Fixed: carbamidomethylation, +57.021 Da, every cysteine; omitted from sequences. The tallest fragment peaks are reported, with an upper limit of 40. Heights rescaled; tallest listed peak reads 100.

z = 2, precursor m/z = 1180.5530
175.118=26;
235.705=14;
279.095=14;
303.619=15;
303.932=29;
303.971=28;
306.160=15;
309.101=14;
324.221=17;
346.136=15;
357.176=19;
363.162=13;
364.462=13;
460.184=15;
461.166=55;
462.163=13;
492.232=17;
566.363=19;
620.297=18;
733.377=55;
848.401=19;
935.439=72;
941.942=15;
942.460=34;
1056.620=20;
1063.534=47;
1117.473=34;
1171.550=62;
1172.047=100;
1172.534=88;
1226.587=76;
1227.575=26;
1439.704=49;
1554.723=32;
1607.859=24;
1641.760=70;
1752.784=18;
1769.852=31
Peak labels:
175.118: y1 +R
306.160: y2 +M
492.232: y3 +W
620.297: y4 +Q
733.377: y5 +L
848.401: y6 +D
935.439: y7 +S
1063.534: y8 +K
1226.587: y9 +Y
1439.704: y11 +NV
1554.723: y12 +D
1641.760: y13 +S
1769.852: y14 +Q
941.942: y15++ +L
363.162: b3 +QAY
1752.784: y14-NH3
346.136: b3-NH3
460.184: b4-H2O
461.166: b4-NH3
1117.473: b10-NH3
1171.550: precursor-H2O++
1172.047: precursor-NH3++
279.095: int YD
357.176: int DLQ
Shortlist: {"QAYDLQSDNVYKSDLQWMR": "99%"}
PTMs: none
Error: +0.5 ppm
Intensity explained: 71%
Bonds covered: 15 of 18
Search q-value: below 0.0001
Order taken from the database: Q1-Y3, N9-V10

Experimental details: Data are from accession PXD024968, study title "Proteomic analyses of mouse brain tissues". organism=Mus musculus. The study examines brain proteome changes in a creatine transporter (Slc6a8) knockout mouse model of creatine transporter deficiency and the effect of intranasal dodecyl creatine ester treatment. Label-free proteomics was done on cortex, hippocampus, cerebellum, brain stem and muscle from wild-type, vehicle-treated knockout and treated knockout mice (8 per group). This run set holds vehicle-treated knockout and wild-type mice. Proteins were proteolysed with trypsin. Peptides were fragmented with HCD and the spectra were recorded on Q Exactive HF.